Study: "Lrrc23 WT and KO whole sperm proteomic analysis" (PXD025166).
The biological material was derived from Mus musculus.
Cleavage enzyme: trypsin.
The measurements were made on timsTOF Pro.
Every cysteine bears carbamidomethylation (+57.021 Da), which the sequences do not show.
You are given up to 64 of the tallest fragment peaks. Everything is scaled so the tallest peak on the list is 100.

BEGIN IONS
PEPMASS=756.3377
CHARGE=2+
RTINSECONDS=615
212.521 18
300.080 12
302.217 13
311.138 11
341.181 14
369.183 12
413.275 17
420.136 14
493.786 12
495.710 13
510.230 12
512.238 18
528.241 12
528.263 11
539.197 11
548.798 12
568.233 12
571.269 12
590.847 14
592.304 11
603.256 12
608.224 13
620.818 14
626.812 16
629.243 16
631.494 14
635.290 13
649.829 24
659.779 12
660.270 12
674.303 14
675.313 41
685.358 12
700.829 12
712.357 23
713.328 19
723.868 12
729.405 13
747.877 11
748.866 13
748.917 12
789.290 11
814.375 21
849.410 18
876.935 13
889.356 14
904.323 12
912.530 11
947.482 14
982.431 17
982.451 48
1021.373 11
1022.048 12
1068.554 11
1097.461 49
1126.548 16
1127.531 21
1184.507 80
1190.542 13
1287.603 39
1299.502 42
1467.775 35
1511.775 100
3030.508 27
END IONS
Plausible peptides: {"VLDSDGSYFMYSK": "confident, 99%"}
Mods: none
Theoretical neutral mass: 1510.6650 Da
Mass error: -2.7 ppm
Cleavages seen: 7 of 12
Matched peaks:
510.230  y4-H2O
512.238  b5-H2O
528.241  y4
674.303  b7
675.313  y5
982.431  y8
1097.461  y9
1184.507  y10
1299.502  y11